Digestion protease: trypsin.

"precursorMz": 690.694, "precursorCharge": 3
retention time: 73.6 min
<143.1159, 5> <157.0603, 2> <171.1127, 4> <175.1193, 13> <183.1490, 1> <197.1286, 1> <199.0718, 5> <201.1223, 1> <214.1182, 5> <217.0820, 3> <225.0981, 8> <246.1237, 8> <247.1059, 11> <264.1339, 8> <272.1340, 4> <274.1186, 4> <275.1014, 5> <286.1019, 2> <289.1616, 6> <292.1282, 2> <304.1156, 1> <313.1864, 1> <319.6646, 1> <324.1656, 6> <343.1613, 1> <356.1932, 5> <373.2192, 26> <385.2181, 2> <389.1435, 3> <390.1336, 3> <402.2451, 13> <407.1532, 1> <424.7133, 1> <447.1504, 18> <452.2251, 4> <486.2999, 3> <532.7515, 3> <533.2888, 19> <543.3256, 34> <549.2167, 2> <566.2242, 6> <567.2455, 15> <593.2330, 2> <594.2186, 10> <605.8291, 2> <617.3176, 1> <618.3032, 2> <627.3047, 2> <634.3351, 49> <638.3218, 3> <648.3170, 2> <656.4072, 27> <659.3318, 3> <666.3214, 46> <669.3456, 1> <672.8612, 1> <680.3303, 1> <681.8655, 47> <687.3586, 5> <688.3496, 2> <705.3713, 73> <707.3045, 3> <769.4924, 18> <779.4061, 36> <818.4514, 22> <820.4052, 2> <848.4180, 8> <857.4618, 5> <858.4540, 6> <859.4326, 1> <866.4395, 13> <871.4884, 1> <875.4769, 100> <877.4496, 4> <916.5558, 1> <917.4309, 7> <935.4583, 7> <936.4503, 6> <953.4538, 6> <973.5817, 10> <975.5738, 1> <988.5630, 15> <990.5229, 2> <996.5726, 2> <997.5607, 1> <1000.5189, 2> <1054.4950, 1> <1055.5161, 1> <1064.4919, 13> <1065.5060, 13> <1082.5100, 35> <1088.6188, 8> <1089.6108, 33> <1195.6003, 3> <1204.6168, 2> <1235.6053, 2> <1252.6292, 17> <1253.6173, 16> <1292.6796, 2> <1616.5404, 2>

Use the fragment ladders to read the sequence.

The precursor is at m/z 690.694, its charge is 3+, and its neutral mass is 2069.060 Da.

y series read C-terminus first; origin at water plus a proton (19.018):
y1 175.1193: +156.1015 = R
y2 289.1616: +114.0423 = N
y3 402.2451: +113.0835 = L/I
y4 533.2888: +131.0437 = M
y5 634.3351: +101.0463 = T
y6 705.3713: +71.0362 = A
y7 818.4514: +113.0801 = L/I
y8 875.4769: +57.0255 = G
y9 988.5630: +113.0861 = L/I
From the last y ion up to MH+: 1081.50 = an unread stretch

b ions in order from the N-terminus, measured from a proton (1.007):
b2 225.0981: +224.0908 = maybe H + S; order not shown
b3 324.1656: +99.0675 = V
b4 452.2251: +128.0595 = Q
b5 567.2455: +115.0204 = D
b6 666.3214: +99.0759 = V
b7 779.4061: +113.0847 = L/I
b8 866.4395: +87.0334 = S
b10 1082.5100: +216.0705 = maybe D + T, or E + S; order not shown
b11 1195.6003: +113.0903 = L/I
b12 1252.6292: +57.0289 = G

That gives [224.0908]VQDVLS[216.0705]LGLATMLNR; these steps do not settle the rest. Leu and Ile weigh the same, so both are written L.

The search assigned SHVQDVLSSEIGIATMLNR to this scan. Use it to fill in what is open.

SH accounts for the 224.0908 gap (calc. 224.091).
SE accounts for the 216.0705 gap (calc. 216.075).
Calculated mass 2069.058 Da; observed 2069.060 Da.

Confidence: high, 99%
Fragment matches: {"y1": 175.1193, "y2": 289.1616, "y3": 402.2451, "y4": 533.2888, "y5": 634.3351, "y6": 705.3713, "y7": 818.4514, "y8": 875.4769, "y9": 988.5630, "b2": 225.0981, "b3": 324.1656, "b4": 452.2251, "b5": 567.2455, "b6": 666.3214, "b7": 779.4061, "b8": 866.4395, "b10": 1082.5100, "b11": 1195.6003, "b12": 1252.6292, "y2-NH3": 272.1340, "y3-NH3": 385.2181, "y6-H2O": 687.3586, "y6-NH3": 688.3496, "y8-H2O": 857.4618, "y8-NH3": 858.4540, "b6-H2O": 648.3170, "b8-H2O": 848.4180, "b8-H2O^2": 424.7133, "b9-H2O": 935.4583, "b9-NH3": 936.4503, "b10-H2O": 1064.4919, "b10-H2O^2": 532.7515, "b12-NH3": 1235.6053, "b12-NH3^2": 618.3032, "a6": 638.3218, "IG internal": 171.1127, "SE-H2O internal": 199.0718, "LS internal": 201.1223, "SE internal": 217.0820, "SSE-H2O internal": 286.1019, "SSE internal": 304.1156, "VQD internal": 343.1613}
Probably co-isolated: QYDGFLLGIPTR (2+), giving b2 292.1282, y3 373.2192, b3 407.1532, y4 486.2999, y5 543.3256, y6 656.4072, y7 769.4924, y8 916.5558, y9 973.5817